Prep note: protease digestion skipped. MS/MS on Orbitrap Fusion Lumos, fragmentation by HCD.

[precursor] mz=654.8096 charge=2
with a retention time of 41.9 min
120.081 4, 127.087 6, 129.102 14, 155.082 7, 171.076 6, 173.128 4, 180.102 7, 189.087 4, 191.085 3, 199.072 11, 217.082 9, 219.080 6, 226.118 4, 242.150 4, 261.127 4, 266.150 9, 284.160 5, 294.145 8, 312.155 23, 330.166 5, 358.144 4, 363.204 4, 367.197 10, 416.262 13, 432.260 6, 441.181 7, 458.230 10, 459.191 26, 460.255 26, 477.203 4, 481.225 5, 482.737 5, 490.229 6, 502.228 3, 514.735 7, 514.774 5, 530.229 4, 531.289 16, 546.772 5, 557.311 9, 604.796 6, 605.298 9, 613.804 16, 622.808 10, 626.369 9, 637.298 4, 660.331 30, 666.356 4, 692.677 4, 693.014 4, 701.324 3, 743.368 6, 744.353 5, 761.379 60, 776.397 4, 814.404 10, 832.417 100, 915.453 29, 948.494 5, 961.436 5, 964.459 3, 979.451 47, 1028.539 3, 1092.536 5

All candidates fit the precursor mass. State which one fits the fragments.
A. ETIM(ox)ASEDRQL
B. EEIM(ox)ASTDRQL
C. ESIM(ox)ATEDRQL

C fits best. Match counts for b and y ions: 3 for A, 2 for B and 12 for C.

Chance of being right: 99%
Fragment matches: 189.087 [a2]; 191.085 [M(ox)A-CO internal]; 199.072 [b2-H2O]; 217.082 [b2]; 219.080 [M(ox)A internal]; 242.150 [y2-H2O]; 261.127 [IM(ox) internal]; 312.155 [b3-H2O]; 330.166 [b3]; 416.262 [y3]; 458.230 [y8-CH4SO^2]; 459.191 [b4-H2O]; 477.203 [b4]; 481.225 [y8-H2O^2]; 490.229 [y8^2]; 502.228 [TEDR internal]; 514.774 [y9-CH4SO^2]; 530.229 [b5-H2O]; 531.289 [y4]; 546.772 [y9^2]; 622.808 [precursor-CH4SO^2]; 660.331 [y5]; 743.368 [y6-H2O]; 744.353 [y6-NH3]; 761.379 [y6]; 814.404 [y7-H2O]; 832.417 [y7]; 915.453 [y8-CH4SO]; 961.436 [y8-H2O]; 979.451 [y8]; 1028.539 [y9-CH4SO]; 1092.536 [y9]